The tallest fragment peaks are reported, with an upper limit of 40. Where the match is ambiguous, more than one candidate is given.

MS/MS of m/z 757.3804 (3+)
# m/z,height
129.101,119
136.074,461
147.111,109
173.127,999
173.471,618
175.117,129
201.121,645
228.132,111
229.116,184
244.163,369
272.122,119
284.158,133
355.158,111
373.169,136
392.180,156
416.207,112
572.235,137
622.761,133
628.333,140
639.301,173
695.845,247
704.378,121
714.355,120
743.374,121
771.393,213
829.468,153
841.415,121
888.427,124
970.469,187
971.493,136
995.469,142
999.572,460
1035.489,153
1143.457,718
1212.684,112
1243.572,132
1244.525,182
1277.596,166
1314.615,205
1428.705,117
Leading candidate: TVDGQQTIIAC(cam)IEGHQFQPK
Probability: 90%
Chemical formula: C98H156N28O32S | Monoisotopic mass: 2269.1161 Da | Error: +1.4 ppm | Backbone bonds with an ion: 9 of 19 | Neutral mass: 2269.119 Da
Assignments:
ion	m/z
y1-H2O	129.101
y1	147.111
a2	173.127
b2	201.121
y2	244.163
internal-VDG	272.122
b4-H2O	355.158
b4	373.169
y12^2	714.355
y7	841.415
y8	970.469
y18^2	1035.489
y10	1243.572
y11	1314.615

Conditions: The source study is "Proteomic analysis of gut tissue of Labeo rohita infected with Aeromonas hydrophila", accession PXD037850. The specimen is from Labeo rohita. SDS lysis, FASP trypsin digestion, C18 tip cleanup; 1 ug peptides on Easy-nLC 1200 with Orbitrap Fusion, 120 min gradient, DDA, label-free quantification. The proteins underwent trypsin digestion. Instrument and fragmentation method: Orbitrap Fusion, HCD.